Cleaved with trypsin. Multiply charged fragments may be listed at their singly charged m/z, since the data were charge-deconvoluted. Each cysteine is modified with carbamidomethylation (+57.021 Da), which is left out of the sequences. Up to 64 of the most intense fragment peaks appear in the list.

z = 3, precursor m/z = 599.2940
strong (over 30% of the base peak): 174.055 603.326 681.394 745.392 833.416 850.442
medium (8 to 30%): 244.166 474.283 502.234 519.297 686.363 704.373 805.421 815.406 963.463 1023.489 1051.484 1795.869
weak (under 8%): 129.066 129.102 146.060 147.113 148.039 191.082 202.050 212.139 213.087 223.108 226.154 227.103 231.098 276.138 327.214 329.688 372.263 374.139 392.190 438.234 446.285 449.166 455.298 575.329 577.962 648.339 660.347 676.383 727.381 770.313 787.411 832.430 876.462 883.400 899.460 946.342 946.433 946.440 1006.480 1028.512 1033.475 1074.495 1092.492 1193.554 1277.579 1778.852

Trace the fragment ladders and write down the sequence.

Precursor m/z 599.2940 at 3+ works out to 1794.860 Da neutral mass.

Here is the y series, read from the C-terminus and starting from water plus a proton (19.018):
y1 147.113: +128.095 = K
y2 244.166: +97.053 = P
y3 372.263: +128.097 = K
y4 519.297: +147.034 = M(+15.99)
y5 648.339: +129.042 = E
y6 745.392: +97.053 = P
y 963.463: +218.071 = a gap, perhaps A + M(+15.99), or M + S
y 1193.554: +230.091 = a gap, perhaps E + T, or M + V
Mass difference, last y ion to MH+: 602.31 = a gap (residues unknown)

From the N-terminus, the b series, with one proton (1.007) as its origin:
b 327.214: +326.207 = a gap (residues unknown)
b 474.283: +147.069 = F
b 603.326: +129.043 = E
b 704.373: +101.047 = T
b 833.416: +129.043 = E
b 1051.484: +218.068 = a gap, perhaps A + M(+15.99), or M + S
b 1277.579: +226.095 = a gap, perhaps E + P

Together the steps give <326.207>FETE<218.068>PEM(+15.99)KPK, with each open stretch written as its mass.

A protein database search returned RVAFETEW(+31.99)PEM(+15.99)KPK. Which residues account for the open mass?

326.207 Da is RVA, whose residues add up to 326.207.
218.068 Da is W(+31.99), whose residues add up to 218.069.
Whole peptide: calculated 1794.861 Da, measured 1794.860.

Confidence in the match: 0.90
Fragment ions:
129.10: y1-18
147.11: y1
213.09: int. ET-18
226.15: y2-18
227.10: int. PE
231.10: int. ET
244.17: y2
276.14: int. M(+15.99)K
327.21: b3
372.26: y3
374.14: int. PEM(+15.99)
446.29: a4
449.17: int. TEW(+31.99)
455.30: y4-64
474.28: b4
502.23: int. PEM(+15.99)K
519.30: y4
575.33: a5
577.96: precursor-64^3
603.33: b5
648.34: y5
676.38: a6
681.39: y6-64
686.36: b6-18
704.37: b6
727.38: y6-18
745.39: y6
805.42: a7
815.41: b7-18
833.42: b7
899.46: y7-64
946.43: y7-17
963.46: y7
1023.49: a8
1028.51: y8-64
1033.48: b8-18
1051.48: b8
1074.50: y8-18
1193.55: y9
1277.58: b10
1795.87: precursor